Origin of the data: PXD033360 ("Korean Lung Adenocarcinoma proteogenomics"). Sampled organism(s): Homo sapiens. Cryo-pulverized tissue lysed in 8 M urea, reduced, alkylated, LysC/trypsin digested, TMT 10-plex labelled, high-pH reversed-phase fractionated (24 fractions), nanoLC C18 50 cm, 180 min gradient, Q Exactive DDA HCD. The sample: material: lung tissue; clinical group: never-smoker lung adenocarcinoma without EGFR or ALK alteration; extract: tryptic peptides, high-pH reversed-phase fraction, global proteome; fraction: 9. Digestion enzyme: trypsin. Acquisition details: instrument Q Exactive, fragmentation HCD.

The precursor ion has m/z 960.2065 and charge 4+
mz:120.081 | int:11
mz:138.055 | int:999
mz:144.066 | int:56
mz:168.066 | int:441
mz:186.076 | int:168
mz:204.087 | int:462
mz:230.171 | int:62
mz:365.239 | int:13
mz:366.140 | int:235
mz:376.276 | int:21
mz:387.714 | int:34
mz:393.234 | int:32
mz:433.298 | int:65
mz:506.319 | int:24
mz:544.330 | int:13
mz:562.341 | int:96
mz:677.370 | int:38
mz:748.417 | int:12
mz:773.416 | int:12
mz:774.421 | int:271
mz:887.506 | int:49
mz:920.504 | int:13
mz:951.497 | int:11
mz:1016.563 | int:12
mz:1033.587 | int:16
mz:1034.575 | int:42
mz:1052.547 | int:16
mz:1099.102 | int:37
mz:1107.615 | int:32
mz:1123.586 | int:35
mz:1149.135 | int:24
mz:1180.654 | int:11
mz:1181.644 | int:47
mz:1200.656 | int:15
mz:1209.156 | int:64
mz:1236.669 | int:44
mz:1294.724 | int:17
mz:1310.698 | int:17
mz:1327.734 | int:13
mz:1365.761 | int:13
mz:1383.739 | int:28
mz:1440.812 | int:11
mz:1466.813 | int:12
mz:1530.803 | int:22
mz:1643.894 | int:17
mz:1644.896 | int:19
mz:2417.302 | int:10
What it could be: {"[TMT6plex]-YLGN[Glycan:HexNAc4Hex5]ATAIFFLPDEGK[TMT6plex] as its M+1 isotope": "90%"}
Calculated mass: 3835.7954 Da; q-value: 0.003; From protein: Alpha-1-antitrypsin (SERPINA1, P01009); Precursor neutral mass: 3836.797 Da (M+1 peak); Order not fixed by the main ion series: G3-A5, P12-D13
Peak assignments:
m/z 120.08: immonium F
m/z 138.06: HexNAc fragment oxonium
m/z 144.07: HexNAc fragment oxonium
m/z 168.07: HexNAc-2H2O oxonium
m/z 186.08: HexNAc-H2O oxonium
m/z 204.09: HexNAc oxonium
m/z 230.17: intact tag
m/z 365.24: a1
m/z 366.14: HexHexNAc oxonium
m/z 376.28: y1
m/z 387.71: y5++
m/z 393.23: b1
m/z 433.30: y2
m/z 506.32: b2
m/z 544.33: y3-H2O
m/z 562.34: y3
m/z 748.42: b5
m/z 774.42: y5
m/z 887.51: y6
m/z 920.50: b7
m/z 1016.56: b8-NH3
m/z 1033.59: b8
m/z 1034.58: y7
m/z 1107.62: Y0++
m/z 1180.65: b9
m/z 1181.64: y8
m/z 1209.16: Y1++
m/z 1294.72: y9
m/z 1310.70: b10-NH3
m/z 1327.73: b10
m/z 1365.76: y10
m/z 1440.81: b11
m/z 1466.81: y11
m/z 2417.30: Y1